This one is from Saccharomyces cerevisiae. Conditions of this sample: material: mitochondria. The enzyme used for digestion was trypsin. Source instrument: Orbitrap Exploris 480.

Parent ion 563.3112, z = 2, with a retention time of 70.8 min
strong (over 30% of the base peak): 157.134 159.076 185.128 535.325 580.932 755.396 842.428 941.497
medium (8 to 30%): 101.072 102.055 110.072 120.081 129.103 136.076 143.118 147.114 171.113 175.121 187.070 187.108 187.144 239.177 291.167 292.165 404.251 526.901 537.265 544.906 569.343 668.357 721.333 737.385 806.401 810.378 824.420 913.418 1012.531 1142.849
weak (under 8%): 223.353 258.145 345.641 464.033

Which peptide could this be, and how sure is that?
LAVSSTYIGSK
Match probability: 0.99

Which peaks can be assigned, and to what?
129.103 [y1-H2O], 136.076 [imm. Y], 143.118 [int AV-CO], 147.114 [y1], 157.134 [a2], 171.113 [int AV], 185.128 [b2], 187.108 [int VS], 258.145 [int AVS], 291.167 [y3], 404.251 [y4], 668.357 [y6], 737.385 [y7-H2O], 755.396 [y7], 824.420 [y8-H2O], 842.428 [y8], 941.497 [y9], 1012.531 [y10]

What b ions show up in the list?
b2.

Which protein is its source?
Ubiquinone biosynthesis protein COQ9, mitochondrial (COQ9, Q05779), residues 193 to 203.